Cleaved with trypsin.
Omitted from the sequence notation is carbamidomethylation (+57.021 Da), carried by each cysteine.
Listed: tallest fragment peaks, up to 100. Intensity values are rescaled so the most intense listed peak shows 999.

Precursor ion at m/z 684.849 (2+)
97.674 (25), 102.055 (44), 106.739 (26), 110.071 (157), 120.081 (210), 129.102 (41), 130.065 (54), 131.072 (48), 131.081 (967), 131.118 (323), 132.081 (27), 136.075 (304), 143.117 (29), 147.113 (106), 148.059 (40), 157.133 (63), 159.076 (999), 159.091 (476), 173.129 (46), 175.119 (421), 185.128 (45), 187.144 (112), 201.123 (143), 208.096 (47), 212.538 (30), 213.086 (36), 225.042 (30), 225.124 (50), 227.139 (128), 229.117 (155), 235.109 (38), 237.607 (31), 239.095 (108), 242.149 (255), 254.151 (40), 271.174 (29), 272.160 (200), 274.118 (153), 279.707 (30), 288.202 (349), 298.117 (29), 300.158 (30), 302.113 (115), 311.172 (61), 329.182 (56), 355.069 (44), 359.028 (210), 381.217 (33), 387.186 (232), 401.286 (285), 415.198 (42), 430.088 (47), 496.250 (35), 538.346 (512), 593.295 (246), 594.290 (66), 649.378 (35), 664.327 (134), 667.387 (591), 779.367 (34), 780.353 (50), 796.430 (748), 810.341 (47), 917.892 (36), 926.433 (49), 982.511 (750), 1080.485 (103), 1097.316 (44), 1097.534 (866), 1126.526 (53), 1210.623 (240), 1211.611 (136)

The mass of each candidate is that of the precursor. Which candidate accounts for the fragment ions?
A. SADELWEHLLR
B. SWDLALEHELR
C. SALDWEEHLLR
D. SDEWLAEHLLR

Option C. Matched fragment ions of the b and y series: 7 for A, 4 for B, 12 for C and 5 for D.

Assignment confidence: very high
Peak identities:
- 175.119: y1
- 288.202: y2
- 401.286: y3
- 538.346: y4
- 667.387: y5
- 796.430: y6
- 982.511: y7
- 1097.534: y8
- 1210.623: y9
- 159.076: b2
- 272.160: b3
- 387.186: b4
- 271.174: y2-NH3
- 649.378: y5-H2O
- 254.151: b3-H2O
- 131.081: a2
- 157.133: internal AL-CO
- 185.128: internal AL
- 201.123: internal LD-CO
- 229.117: internal LD
- 274.118: internal DW-CO
- 300.158: internal ALD
- 302.113: internal DW
- 415.198: internal LDW
- 102.055: imm(E)
- 110.071: imm(H)
- 159.091: imm(W)